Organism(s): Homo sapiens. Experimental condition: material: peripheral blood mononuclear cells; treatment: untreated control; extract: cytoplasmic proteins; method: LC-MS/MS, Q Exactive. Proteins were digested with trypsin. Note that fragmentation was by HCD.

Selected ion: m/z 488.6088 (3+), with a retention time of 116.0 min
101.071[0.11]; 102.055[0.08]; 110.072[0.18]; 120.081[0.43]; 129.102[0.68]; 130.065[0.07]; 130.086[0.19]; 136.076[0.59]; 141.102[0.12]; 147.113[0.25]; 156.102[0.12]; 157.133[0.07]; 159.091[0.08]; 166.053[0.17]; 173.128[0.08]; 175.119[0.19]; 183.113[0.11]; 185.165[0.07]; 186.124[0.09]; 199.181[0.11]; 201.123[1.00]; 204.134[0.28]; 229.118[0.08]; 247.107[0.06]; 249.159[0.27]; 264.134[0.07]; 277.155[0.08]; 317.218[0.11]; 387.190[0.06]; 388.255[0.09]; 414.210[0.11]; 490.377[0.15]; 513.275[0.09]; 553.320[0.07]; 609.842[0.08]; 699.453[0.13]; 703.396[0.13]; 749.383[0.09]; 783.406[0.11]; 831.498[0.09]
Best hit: DIQYLKDSLALGK (high)
Elemental formula: C66H110N16O21 | Mass error: +1.0 ppm | Explained intensity: 60% | Backbone bonds with an ion: 7 of 12 | Neutral mass: 1462.805 Da | Stretches of unproven order: D1-I2, Q3-L5, D7-L9
Annotation:
147.113 → y1 +K
204.134 → y2 +G
317.218 → y3 +L
388.255 → y4 +A
703.396 → y7 +DSL
831.498 → y8 +K
229.118 → b2 +DI
129.102 → y1-18
130.086 → y1-17
186.124 → y2-18
609.842 → y11-17^2
201.123 → a2
249.159 → int YL-28
277.155 → int YL
387.190 → int DSLA
101.071 → Q immonium
136.076 → Y immonium